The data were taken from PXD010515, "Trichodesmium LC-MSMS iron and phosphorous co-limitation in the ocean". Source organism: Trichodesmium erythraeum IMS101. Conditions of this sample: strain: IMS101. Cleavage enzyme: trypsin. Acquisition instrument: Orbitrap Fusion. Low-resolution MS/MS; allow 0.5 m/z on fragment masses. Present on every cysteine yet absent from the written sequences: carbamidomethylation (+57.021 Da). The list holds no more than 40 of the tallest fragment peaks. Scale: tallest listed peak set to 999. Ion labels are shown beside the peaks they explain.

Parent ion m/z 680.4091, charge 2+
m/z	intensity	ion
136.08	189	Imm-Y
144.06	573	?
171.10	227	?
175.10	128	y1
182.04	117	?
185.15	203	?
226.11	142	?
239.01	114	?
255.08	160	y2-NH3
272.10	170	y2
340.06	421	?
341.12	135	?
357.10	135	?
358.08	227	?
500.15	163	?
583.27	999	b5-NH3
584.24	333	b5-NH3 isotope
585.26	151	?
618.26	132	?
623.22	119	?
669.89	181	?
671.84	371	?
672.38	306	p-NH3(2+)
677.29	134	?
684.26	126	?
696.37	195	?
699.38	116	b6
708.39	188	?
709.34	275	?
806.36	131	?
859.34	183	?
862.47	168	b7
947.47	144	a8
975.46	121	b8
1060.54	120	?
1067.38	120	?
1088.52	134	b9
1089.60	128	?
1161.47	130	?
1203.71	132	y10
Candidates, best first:
1) RITQTVYILPR [99%]
Modifications: none
Formula: C62H106N18O16
Calculated mass: 1358.8034 Da
Mass error: +0.2 ppm
Matched intensity: 38%
Backbone bonds with an ion: 6 of 10
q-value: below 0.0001
Protein match: RNA helicase (Tery_3732, Q10Y86)
Stretches of unproven order: I2-V6